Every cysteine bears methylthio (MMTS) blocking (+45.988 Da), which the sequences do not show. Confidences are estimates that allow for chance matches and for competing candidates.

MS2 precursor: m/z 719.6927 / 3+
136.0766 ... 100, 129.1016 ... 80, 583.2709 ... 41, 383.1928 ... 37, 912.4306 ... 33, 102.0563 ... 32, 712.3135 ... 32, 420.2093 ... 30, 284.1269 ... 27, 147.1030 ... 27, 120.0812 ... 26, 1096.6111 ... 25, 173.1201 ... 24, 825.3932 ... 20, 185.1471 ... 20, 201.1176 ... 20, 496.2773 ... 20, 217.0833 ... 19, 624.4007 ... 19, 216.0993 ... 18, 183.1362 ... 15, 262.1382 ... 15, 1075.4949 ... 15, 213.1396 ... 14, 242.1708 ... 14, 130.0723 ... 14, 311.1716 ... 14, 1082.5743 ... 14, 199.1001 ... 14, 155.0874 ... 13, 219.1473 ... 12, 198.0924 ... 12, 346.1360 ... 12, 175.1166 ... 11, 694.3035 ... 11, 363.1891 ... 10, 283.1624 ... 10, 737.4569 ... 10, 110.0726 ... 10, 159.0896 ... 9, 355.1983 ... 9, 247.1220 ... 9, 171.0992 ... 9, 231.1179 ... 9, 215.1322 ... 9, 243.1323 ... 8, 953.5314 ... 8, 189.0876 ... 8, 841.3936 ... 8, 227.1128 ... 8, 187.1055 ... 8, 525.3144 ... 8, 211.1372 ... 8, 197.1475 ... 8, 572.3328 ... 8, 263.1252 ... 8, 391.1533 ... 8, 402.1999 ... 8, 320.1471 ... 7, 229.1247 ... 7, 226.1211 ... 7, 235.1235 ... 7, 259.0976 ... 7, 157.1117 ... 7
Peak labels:
262.1382  y2 +DK
363.1891  y3 +T
420.2093  y4 +G
583.2709  y5 +Y
712.3135  y6 +E
825.3932  y7 +L
912.4306  y8 +S
1075.4949  y9 +Y
737.4569  b7
953.5314  b9 +SE
1082.5743  b10 +E
129.1016  y1-H2O
402.1999  y4-H2O
694.3035  y6-H2O
284.1269  PGE internal
383.1928  PGEV internal
496.2773  PGEVI internal
102.0563  imm E
136.0766  imm Y
Shortlist:
1. KLPGEVISEEYSLEYGTDK (confidence 99%)
Formula: C96H149N21O35
Mass error: +1.7 ppm
Bonds covered: 10 of 18
Order not shown by the fragments: K1-I7, S8-E9, D18-K19

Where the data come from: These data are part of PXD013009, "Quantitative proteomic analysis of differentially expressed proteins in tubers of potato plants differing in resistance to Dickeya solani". The sample is from Solanum tuberosum. The study compares tuber proteomes of potato cultivars and diploid Solanum hybrid clones that are highly resistant or susceptible to the soft-rot bacterium Dickeya solani. Tubers were wounded and inoculated with bacteria, mock-inoculated with water, or left intact, and sampled 8 hours later for label-free proteomics. Experimental condition: material: tuber tissue. Protein cleavage by trypsin. Instrument for these spectra: Q Exactive.